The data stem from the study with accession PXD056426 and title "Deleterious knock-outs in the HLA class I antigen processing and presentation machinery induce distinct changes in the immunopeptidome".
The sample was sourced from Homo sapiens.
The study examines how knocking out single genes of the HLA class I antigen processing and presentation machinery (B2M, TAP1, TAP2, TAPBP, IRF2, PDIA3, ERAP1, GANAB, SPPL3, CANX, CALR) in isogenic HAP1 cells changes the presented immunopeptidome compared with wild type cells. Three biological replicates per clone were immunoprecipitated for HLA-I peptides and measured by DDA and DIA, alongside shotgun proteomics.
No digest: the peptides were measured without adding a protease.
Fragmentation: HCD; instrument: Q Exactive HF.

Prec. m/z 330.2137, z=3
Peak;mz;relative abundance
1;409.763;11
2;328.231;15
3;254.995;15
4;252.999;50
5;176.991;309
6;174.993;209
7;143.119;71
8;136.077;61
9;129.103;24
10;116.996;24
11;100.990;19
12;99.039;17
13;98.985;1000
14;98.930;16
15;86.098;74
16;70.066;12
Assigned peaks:
- 328.23: y6++
- 409.76: y7++ +Y
- 143.12: a2
- 70.07: Imm-P
- 86.10: Imm-L/I
- 136.08: Imm-Y
Sequences that fit: {"GLYPKVAKI": "fairly high, 90%"}
PTMs: none | Error: +7.6 ppm | Explained intensity: 13% | Bond coverage: 2 of 8 | From protein: ATP-dependent DNA/RNA helicase DHX36 (DHX36, Q9H2U1) | Position in protein: 838-846 | Organism: Homo sapiens | Order not shown by the fragments: G1-L2, P4-I9